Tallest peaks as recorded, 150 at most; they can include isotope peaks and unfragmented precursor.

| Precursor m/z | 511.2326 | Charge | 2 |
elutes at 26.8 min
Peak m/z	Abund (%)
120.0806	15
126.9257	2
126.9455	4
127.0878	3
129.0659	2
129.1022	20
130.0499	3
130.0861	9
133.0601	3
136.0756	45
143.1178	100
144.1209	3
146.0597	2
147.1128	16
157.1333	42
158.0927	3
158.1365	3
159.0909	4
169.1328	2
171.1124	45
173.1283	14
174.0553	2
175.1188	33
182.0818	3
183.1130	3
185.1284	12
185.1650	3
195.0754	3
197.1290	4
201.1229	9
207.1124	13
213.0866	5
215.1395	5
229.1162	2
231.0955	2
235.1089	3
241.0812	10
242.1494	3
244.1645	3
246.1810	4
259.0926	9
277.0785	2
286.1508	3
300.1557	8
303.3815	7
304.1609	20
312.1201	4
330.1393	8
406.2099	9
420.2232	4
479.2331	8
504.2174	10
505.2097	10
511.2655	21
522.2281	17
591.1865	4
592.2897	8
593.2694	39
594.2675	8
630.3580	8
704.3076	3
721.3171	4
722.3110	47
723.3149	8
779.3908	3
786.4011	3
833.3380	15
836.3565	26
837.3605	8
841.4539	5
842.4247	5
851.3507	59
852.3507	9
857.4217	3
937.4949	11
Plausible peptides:
  GLEEAW(+31.99)ER: fairly confident, 90%
Modifications: dioxidation on W6
Calculated mass: 1020.4512 Da
Precursor mass error: -0.6 ppm
Backbone bonds with an ion: 6 of 7
Precursor neutral mass: 1020.451 Da
Residues the ladder does not order: G1-L2
Annotated peaks:
175.1188 y1 +R
304.1609 y2 +E
522.2281 y3 +W(+31.99)
593.2694 y4 +A
722.3110 y5 +E
851.3507 y6 +E
171.1124 b2 +GL
300.1557 b3 +E
158.0927 y1-NH3
286.1508 y2-H2O
504.2174 y3-H2O
505.2097 y3-NH3
704.3076 y5-H2O
833.3380 y6-H2O
143.1178 a2
231.0955 int EE-CO
241.0812 int EE-H2O
259.0926 int EE
159.0909 imm W
144.1209 a2 M+1
594.2675 y4 M+1
723.3149 y5 M+1
852.3507 y6 M+1

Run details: Peptides were produced with trypsin as the protease. Fragmentation method: HCD.